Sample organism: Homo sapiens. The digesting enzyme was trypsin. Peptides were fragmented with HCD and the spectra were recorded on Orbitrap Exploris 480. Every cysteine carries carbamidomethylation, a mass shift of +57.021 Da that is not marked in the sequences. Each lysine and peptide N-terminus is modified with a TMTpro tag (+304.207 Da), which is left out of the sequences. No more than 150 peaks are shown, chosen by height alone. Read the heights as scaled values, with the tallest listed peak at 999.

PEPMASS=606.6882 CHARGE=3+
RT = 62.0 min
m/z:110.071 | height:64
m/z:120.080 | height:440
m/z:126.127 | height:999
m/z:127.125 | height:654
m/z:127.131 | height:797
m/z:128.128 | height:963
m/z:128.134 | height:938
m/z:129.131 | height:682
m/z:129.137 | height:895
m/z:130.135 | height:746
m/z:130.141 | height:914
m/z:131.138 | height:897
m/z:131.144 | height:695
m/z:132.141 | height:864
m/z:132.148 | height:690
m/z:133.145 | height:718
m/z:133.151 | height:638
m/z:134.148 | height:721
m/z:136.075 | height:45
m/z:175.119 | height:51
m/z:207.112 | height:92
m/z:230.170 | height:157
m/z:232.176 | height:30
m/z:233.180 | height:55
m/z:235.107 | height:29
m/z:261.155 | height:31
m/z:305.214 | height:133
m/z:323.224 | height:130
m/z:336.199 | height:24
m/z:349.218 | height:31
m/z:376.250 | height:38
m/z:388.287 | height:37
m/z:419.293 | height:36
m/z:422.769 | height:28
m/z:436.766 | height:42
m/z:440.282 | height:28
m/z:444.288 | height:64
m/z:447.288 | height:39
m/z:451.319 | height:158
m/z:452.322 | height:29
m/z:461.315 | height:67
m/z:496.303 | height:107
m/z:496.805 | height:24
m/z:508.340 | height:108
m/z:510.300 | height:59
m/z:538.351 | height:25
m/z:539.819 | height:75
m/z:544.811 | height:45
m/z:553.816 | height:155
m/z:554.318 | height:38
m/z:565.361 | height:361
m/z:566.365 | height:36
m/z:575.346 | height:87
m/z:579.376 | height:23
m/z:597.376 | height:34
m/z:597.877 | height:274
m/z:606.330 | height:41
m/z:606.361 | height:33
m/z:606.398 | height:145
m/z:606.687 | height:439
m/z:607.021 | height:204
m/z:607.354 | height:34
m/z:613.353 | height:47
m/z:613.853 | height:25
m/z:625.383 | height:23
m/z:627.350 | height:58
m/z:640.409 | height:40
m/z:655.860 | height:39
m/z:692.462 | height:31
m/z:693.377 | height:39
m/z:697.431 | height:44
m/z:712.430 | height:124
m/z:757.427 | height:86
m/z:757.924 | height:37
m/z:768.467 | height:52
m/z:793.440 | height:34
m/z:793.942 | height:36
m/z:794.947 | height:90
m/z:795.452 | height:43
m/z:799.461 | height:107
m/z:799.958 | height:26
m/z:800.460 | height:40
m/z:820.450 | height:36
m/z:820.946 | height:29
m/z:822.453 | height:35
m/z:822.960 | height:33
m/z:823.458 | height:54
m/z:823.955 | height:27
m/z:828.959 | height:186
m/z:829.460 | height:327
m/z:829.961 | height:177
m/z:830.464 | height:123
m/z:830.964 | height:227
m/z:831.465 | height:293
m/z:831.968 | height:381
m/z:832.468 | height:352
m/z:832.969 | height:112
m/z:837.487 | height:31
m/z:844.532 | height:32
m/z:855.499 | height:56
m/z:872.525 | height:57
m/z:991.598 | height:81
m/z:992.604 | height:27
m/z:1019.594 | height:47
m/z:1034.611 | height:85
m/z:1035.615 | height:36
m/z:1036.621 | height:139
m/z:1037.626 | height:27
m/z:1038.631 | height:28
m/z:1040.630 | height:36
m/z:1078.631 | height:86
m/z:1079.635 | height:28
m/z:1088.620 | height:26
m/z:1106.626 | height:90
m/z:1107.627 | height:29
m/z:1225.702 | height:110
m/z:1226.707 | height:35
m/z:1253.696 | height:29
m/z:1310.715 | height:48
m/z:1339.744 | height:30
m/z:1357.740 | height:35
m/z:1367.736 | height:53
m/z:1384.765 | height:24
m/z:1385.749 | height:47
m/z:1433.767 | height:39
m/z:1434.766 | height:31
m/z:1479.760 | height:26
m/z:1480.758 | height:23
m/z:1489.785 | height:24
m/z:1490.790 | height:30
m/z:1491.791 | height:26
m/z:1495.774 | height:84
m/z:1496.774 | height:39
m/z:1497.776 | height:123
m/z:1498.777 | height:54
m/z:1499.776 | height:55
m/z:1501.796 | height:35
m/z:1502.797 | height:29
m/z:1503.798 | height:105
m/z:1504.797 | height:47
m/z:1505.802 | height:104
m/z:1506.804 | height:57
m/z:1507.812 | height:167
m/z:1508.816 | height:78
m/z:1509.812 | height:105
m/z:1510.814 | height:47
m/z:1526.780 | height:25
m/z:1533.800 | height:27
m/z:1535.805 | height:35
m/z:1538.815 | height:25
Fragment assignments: 120.080 -> Imm-F; 126.127 -> tag reporter; 127.125 -> tag reporter; 127.131 -> tag reporter; 128.128 -> tag reporter; 128.134 -> tag reporter; 129.131 -> tag reporter; 129.137 -> tag reporter; 130.135 -> tag reporter; 130.141 -> tag reporter; 131.138 -> tag reporter; 131.144 -> tag reporter; 132.141 -> tag reporter; 132.148 -> tag reporter; 133.145 -> tag reporter; 133.151 -> tag reporter; 134.148 -> tag reporter; 305.214 -> intact tag; 349.218 -> b4-NH3^2+; 436.766 -> b6^2+; 451.319 -> y1; 452.322 -> y1 isotope; 461.315 -> b1; 508.340 -> y2; 510.300 -> b7^2+; 544.811 -> b8-H2O^2+; 553.816 -> b8^2+; 554.318 -> b8^2+ isotope; 565.361 -> y3; 566.365 -> y3 isotope; 606.687 -> precursor^3+; 607.021 -> precursor^3+ isotope; 607.354 -> precursor^3+ 2nd isotope; 627.350 -> b9^2+; 640.409 -> b3-NH3; 655.860 -> b10^2+; 697.431 -> b4-NH3; 712.430 -> y4; 768.467 -> b5-NH3; 799.461 -> y5; 800.460 -> y5 isotope; 844.532 -> a6; 855.499 -> b6-NH3; 872.525 -> b6; 991.598 -> a7; 992.604 -> a7 isotope; 1019.594 -> b7; 1078.631 -> a8; 1079.635 -> a8 isotope; 1088.620 -> b8-H2O; 1106.626 -> b8; 1107.627 -> b8 isotope; 1225.702 -> a9; 1226.707 -> a9 isotope; 1253.696 -> b9; 1310.715 -> b10; 1339.744 -> a11; 1357.740 -> y11; 1367.736 -> b11
Peptide call: RPVGASFSFGGK (0.99)
Theoretical neutral mass: 1817.0445 Da; Mass error: -0.9 ppm; Intensity explained: 71%; Cleavages seen: 7 of 11; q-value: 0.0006; Protein: Protein transport protein Sec31A (SEC31A, O94979); Location: 392-403; Organism: Homo sapiens; Observed mass: 1817.043 Da